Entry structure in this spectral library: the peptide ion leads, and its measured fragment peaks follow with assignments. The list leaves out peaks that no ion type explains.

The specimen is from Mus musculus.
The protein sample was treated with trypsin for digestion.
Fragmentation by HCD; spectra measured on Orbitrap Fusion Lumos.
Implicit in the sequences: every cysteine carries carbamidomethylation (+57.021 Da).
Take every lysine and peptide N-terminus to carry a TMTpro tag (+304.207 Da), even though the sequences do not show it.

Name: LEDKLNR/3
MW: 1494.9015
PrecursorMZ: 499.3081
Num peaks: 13
158.092 20 y1-NH3
175.119 100 y1
272.135 23 y2-NH3
305.215 65 tag ion
390.303 23 a1
417.778 96 y4++
418.302 41 b1
475.292 17 y5++
493.634 26 parent-NH3+++
547.341 23 b2
547.839 76 b4++
604.380 25 b5++
662.371 79 b3
Probability: 99%

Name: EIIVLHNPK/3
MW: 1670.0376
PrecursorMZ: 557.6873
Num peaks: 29
110.071 65 imm(H)
223.155 3 int. LH-CO
251.150 6 int. LH
252.109 20 int. HN
274.690 5 y2++
305.215 9 tag ion
365.193 5 int. LHN
400.241 6 y4++
406.262 2 a1
434.257 15 b1
451.321 30 y1
505.325 7 b6++
519.346 4 a2
547.340 32 b2
548.375 100 y2
552.008 2 parent-NH3+++
562.346 8 b7++
632.429 4 a3
644.405 5 y3-H2O
645.398 3 y3-NH3
660.427 60 b3
662.417 21 y3
731.500 4 a4
759.495 74 b4
799.478 7 y4
844.582 4 a5
872.579 57 b5
1009.644 2 b6
1123.685 2 b7
Probability: 99%

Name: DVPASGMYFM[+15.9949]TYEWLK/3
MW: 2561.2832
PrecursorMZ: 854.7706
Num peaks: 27
104.053 16 imm(M)
120.081 18 imm(F)
136.076 45 imm(Y)
159.091 14 imm(W)
231.080 14 int. M[+15.9949]T-H2O
237.124 8 int. TY-CO
249.090 17 int. M[+15.9949]T
265.119 7 int. TY
295.110 7 int. MY
305.214 30 tag ion
420.242 26 b1
451.320 100 y1
519.310 62 b2
564.405 62 y2
687.399 16 b4
750.482 51 y3
774.434 13 b5
831.456 68 b6
861.516 9 y4-H2O
879.526 27 y4
934.501 12 a7
962.493 80 b7
1042.589 17 y5
1097.566 10 a8
1125.555 50 b8
1244.630 8 a9
1272.627 20 b9
Probability: 99%

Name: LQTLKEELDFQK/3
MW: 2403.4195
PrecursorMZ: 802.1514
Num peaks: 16
120.081 25 imm(F)
305.215 46 tag ion
418.299 39 b1
451.321 100 y1
546.360 24 b2
579.380 22 y2
606.831 25 y7++
647.405 16 b3
725.946 19 b7++
726.448 53 y3
760.490 20 b4
782.479 16 b8++
796.481 17 parent-NH3+++
840.001 13 b9++
840.501 25 b9++ isotope
841.482 22 y4
Probability: 99%